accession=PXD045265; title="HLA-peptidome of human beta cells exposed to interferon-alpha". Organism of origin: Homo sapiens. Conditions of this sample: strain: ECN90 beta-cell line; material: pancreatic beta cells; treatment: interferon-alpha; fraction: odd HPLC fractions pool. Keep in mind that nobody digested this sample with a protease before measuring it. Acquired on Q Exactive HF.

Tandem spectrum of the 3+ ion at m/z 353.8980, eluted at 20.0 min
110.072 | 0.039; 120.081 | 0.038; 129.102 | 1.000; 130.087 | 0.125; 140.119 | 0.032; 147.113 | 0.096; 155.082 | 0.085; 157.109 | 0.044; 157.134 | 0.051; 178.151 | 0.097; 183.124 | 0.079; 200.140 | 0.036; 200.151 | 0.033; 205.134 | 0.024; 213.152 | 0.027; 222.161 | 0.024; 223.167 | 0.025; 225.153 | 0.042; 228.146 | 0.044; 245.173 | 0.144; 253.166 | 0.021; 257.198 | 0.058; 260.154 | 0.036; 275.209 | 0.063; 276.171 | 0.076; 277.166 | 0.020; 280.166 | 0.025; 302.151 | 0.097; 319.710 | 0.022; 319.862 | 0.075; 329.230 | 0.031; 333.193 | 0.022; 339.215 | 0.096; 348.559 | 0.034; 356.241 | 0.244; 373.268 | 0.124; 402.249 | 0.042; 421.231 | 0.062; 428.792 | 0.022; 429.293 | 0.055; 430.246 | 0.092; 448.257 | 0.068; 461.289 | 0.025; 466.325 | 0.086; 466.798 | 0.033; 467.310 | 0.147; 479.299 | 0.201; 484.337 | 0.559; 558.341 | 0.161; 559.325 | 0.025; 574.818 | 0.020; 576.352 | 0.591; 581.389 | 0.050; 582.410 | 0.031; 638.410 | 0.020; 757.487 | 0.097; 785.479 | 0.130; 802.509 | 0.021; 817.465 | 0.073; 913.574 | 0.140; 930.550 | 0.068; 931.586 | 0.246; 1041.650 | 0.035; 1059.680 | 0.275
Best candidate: RAKKPGFKK [confident]
Molecular formula: C49H86N16O10 | Theoretical neutral mass: 1058.6713 Da | Mass error: +0.8 ppm | Intensity explained: 71% | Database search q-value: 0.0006 | Organism: Homo sapiens | Measured neutral mass: 1058.672 Da
Peak labels:
110.072 | 0.039 = unknown; 120.081 | 0.038 = imm(F); 129.102 | 1.000 = y1-H2O; 130.087 | 0.125 = y1-NH3; 140.119 | 0.032 = unknown; 147.113 | 0.096 = y1; 155.082 | 0.085 = int. PG; 157.109 | 0.044 = unknown; 157.134 | 0.051 = unknown; 178.151 | 0.097 = unknown; 183.124 | 0.079 = unknown; 200.140 | 0.036 = int. AK; 200.151 | 0.033 = a2; 205.134 | 0.024 = unknown; 213.152 | 0.027 = unknown; 222.161 | 0.024 = unknown; 223.167 | 0.025 = unknown; 225.153 | 0.042 = unknown; 228.146 | 0.044 = b2; 245.173 | 0.144 = unknown; 253.166 | 0.021 = unknown; 257.198 | 0.058 = y2-H2O; 260.154 | 0.036 = unknown; 275.209 | 0.063 = y2; 276.171 | 0.076 = int. FK; 277.166 | 0.020 = unknown; 280.166 | 0.025 = y5-NH3(2+); 302.151 | 0.097 = int. PGF; 319.710 | 0.022 = b6(2+); 319.862 | 0.075 = unknown; 329.230 | 0.031 = unknown; 333.193 | 0.022 = int. GFK; 339.215 | 0.096 = b3-NH3; 348.559 | 0.034 = unknown; 356.241 | 0.244 = b3; 373.268 | 0.124 = unknown; 402.249 | 0.042 = unknown; 421.231 | 0.062 = unknown; 428.792 | 0.022 = unknown; 429.293 | 0.055 = unknown; 430.246 | 0.092 = int. KPGF; 448.257 | 0.068 = unknown; 461.289 | 0.025 = y4-H2O; 466.325 | 0.086 = b4-H2O; 466.798 | 0.033 = unknown; 467.310 | 0.147 = b4-NH3; 479.299 | 0.201 = y4; 484.337 | 0.559 = b4; 558.341 | 0.161 = unknown; 559.325 | 0.025 = y5-NH3; 574.818 | 0.020 = unknown; 576.352 | 0.591 = y5; 581.389 | 0.050 = b5; 582.410 | 0.031 = unknown; 638.410 | 0.020 = b6; 757.487 | 0.097 = a7; 785.479 | 0.130 = b7; 802.509 | 0.021 = unknown; 817.465 | 0.073 = unknown; 913.574 | 0.140 = b8; 930.550 | 0.068 = unknown; 931.586 | 0.246 = unknown; 1041.650 | 0.035 = unknown; 1059.680 | 0.275 = precursor